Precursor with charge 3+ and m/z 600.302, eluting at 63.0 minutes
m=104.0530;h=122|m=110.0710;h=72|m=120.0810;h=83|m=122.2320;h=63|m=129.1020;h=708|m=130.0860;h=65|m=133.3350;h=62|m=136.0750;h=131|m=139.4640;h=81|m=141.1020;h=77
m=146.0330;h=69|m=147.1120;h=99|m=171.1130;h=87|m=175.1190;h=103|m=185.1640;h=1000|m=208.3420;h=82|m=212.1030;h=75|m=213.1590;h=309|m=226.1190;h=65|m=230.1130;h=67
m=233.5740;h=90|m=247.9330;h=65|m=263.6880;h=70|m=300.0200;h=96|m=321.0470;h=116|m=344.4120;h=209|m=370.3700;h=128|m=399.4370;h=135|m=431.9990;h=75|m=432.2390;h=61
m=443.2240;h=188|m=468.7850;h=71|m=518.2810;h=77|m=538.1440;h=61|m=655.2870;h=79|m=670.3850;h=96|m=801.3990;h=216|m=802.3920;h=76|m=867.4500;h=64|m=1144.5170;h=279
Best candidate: LVAEKNPDMPADELEK [90%]
Modified residues: none; Calculated monoisotopic mass: 1797.8819 Da; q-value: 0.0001; Protein match: Arginine--tRNA ligase (argS, Q8XCH2); Position in protein: 404-419; Order not shown by the fragments: L1-V2, A3-N6, P7-D8, P10-D12, E13-E15
Matched peaks: immonium M 104.05; y1-H2O 129.10; y1-NH3 130.09; y1 147.11; a2 185.16; b2 213.16; int(AEKN) 443.22; y4 518.28; int(PADELE) 655.29; y7 801.40; b8 867.45; y10 1144.52

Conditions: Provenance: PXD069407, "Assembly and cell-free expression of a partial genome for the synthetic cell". The sample: material: cell-free expression reaction (PURE system); time: 16 h at 37 °C; extract: tryptic digest. The sample was digested using trypsin. The spectra were recorded on Q Exactive.